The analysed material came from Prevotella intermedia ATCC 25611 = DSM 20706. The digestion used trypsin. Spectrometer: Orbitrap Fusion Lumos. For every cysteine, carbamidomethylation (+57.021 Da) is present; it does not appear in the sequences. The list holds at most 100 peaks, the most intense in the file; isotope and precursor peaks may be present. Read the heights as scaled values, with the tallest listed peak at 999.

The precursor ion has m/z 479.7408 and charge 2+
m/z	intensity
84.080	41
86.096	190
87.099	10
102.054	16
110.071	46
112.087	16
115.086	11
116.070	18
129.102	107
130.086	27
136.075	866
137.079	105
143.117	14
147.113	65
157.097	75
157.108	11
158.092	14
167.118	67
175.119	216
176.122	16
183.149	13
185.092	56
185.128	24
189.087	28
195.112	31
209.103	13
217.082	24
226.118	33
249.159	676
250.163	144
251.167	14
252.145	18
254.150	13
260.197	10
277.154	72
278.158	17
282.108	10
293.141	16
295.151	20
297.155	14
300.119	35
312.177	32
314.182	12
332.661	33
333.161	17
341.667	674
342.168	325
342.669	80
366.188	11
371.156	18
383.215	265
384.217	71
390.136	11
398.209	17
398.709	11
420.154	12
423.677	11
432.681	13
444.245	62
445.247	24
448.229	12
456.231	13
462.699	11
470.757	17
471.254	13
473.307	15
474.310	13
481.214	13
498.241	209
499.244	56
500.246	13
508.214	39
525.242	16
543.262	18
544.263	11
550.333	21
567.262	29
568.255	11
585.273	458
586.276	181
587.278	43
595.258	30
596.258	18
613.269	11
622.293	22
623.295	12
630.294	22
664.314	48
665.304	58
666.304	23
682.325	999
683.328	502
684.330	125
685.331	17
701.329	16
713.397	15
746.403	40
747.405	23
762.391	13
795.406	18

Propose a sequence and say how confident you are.
YLPSDAHR [0.99]

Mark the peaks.
86.096 is imm(L/I); 87.099 is imm(L/I) isotope; 110.071 is imm(H); 112.087 is imm(R-NH3); 136.075 is imm(Y); 137.079 is imm(Y) isotope; 157.097 is int PS-CO; 157.108 is y1-H2O; 158.092 is y1-NH3; 175.119 is y1; 176.122 is y1 isotope; 185.092 is int PS; 209.103 is int AH; 249.159 is a2; 250.163 is a2 isotope; 251.167 is a2 2nd isotope; 277.154 is b2; 278.158 is b2 isotope; 282.108 is int PSD-H2O; 293.141 is y5++; 295.151 is y2-NH3; 300.119 is int PSD; 312.177 is y2; 332.661 is y6-H2O++; 333.161 is y6-H2O++ isotope; 341.667 is y6++; 342.168 is y6++ isotope; 342.669 is y6++ 2nd isotope; 366.188 is y3-NH3; 371.156 is int PSDA; 383.215 is y3; 384.217 is y3 isotope; 398.209 is y7++; 398.709 is y7++ isotope; 498.241 is y4; 499.244 is y4 isotope; 500.246 is y4 2nd isotope; 508.214 is int PSDAH; 567.262 is y5-H2O; 585.273 is y5; 586.276 is y5 isotope; 587.278 is y5 2nd isotope; 664.314 is y6-H2O; 665.304 is y6-NH3; 666.304 is y6-NH3 isotope; 682.325 is y6; 683.328 is y6 isotope; 684.330 is y6 2nd isotope; 685.331 is y6 3rd isotope; 795.406 is y7